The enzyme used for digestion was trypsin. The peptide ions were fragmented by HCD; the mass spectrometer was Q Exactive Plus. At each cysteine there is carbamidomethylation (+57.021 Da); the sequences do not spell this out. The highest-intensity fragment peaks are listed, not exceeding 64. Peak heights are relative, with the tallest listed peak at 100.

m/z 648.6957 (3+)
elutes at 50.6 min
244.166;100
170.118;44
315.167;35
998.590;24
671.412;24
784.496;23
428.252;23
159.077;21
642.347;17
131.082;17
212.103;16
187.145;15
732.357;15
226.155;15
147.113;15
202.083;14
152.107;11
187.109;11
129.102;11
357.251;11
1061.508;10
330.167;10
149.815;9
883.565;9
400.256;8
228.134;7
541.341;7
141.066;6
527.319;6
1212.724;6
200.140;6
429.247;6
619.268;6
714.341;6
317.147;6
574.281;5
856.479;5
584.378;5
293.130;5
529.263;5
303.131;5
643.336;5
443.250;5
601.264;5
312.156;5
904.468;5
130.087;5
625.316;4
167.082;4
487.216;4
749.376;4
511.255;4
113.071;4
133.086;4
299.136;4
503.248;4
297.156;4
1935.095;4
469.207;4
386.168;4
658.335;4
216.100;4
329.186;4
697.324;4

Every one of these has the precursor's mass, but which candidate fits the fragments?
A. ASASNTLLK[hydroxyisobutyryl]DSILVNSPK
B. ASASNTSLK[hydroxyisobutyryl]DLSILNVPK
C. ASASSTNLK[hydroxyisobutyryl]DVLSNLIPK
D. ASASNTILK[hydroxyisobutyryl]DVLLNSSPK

C, namely ASASSTNLK[hydroxyisobutyryl]DVLSNLIPK.

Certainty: strong
Ions assigned: 129.102 y1-18, 130.087 y1-17, 131.082 a2, 141.066 b2-18, 147.113 y1, 159.077 b2, 200.140 internal NL-28, 202.083 internal SN, 212.103 b3-18, 216.100 internal TN, 226.155 y2-18, 228.134 internal NL, 244.166 y2, 297.156 internal LSN-18, 299.136 b4-18, 303.131 internal STN, 315.167 internal LSN, 317.147 b4, 330.167 internal K[hydroxyisobutyryl]D, 357.251 y3, 386.168 b5-18, 428.252 internal LSNL, 443.250 internal LK[hydroxyisobutyryl]D, 487.216 b6-18, 584.378 y5, 601.264 b7-18, 619.268 b7, 671.412 y6, 714.341 b8-18, 732.357 b8, 784.496 y7, 883.565 y8, 998.590 y9, 1061.508 b10, 1212.724 y10